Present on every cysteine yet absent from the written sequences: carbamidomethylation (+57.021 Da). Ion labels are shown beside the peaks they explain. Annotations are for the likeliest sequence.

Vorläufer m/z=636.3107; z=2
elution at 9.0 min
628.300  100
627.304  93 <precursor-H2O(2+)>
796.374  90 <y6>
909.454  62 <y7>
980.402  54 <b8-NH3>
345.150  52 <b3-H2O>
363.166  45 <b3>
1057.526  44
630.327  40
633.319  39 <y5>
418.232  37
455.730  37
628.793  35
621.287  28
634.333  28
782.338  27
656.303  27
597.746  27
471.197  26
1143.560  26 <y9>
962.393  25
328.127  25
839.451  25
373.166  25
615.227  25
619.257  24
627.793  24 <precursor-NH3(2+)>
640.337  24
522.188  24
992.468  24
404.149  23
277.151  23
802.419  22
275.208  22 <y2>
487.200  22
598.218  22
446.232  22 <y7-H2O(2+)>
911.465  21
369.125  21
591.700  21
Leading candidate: QSFLYNEDKK
Probability correct: 99%
Not ruled out: none in contention
PTMs: none
Monoisotopic mass: 1270.6194 Da
Precursor error: -9.8 ppm
Matched intensity: 38%
Bond coverage: 5 of 9
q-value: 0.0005
Observed mass: 1270.607 Da
Stretches of unproven order: S2-F3, N6-D8

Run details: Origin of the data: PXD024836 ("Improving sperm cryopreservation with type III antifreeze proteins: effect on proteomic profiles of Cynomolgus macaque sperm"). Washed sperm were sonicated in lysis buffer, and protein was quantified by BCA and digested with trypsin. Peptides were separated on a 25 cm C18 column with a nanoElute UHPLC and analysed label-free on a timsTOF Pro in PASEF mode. Experimental condition: organism: Macaca fascicularis; material: sperm. Proteins were subjected to digestion with trypsin. Data were collected on timsTOF Pro.